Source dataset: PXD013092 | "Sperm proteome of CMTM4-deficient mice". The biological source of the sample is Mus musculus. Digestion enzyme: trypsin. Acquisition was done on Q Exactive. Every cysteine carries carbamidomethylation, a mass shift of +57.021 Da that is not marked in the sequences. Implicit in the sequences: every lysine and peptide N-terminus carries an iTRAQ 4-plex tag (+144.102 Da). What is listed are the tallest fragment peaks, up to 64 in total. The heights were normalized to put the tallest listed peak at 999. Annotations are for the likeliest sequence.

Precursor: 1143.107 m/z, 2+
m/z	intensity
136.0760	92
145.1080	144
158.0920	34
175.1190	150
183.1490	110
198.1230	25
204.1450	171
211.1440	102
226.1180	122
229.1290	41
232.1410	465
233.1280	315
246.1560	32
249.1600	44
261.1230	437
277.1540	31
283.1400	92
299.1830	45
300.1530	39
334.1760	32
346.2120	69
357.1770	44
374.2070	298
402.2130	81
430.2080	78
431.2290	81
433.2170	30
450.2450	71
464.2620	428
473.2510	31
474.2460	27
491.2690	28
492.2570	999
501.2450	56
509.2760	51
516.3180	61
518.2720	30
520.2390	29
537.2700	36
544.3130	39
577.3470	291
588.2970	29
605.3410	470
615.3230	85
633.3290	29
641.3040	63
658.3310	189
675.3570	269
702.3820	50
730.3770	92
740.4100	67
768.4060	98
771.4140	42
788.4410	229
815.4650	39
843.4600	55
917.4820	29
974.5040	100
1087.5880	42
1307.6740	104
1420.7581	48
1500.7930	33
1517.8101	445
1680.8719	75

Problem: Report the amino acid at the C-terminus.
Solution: Arginine, written R.

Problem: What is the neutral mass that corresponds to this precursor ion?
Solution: That works out to 2284.199 Da: (m/z − 1.00728) × 2.

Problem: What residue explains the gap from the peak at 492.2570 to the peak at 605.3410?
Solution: The step is 113.0840; leucine or isoleucine (L/I) has residue mass 113.0841 and matches it.

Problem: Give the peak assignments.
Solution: 175.1190 [y1] | 246.1560 [y2] | 450.2450 [y4] | 675.3570 [y6] | 788.4410 [y7] | 917.4820 [y8] | 974.5040 [y9] | 1087.5880 [y10] | 1307.6740 [y12] | 1420.7581 [y13] | 1517.8101 [y14] | 1680.8719 [y15] | 232.1410 [b1] | 492.2570 [b3] | 605.3410 [b4] | 768.4060 [b5] | 158.0920 [y1-NH3] | 229.1290 [y2-NH3] | 433.2170 [y4-NH3] | 658.3310 [y6-NH3] | 771.4140 [y7-NH3] | 1500.7930 [y14-NH3] | 474.2460 [b3-H2O] | 204.1450 [a1] | 464.2620 [a3] | 577.3470 [a4] | 740.4100 [a5] | 183.1490 [internal PL-CO] | 198.1230 [internal PQ-CO] | 211.1440 [internal PL] | 226.1180 [internal PQ] | 233.1280 [internal PY-CO] | 249.1600 [internal YL-CO] | 261.1230 [internal PY] | 277.1540 [internal YL] | 283.1400 [internal PQG] | 300.1530 [internal LGE] | 334.1760 [internal LYG] | 357.1770 [internal GLGE] | 374.2070 [internal PYL] | 430.2080 [internal PQGF] | 431.2290 [internal PLYG] | 501.2450 [internal PQGFA] | 537.2700 [internal PYLY] | 544.3130 [internal PLYGL] | 136.0760 [immonium Y] | 145.1080 [intact tag]

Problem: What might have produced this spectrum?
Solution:
- SPYLYPLYGLGELPQGFAR - very high

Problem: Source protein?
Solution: Rab GDP dissociation inhibitor alpha (Gdi1, P50396), residues 222 to 240 (other genes whose proteins hold it: 1).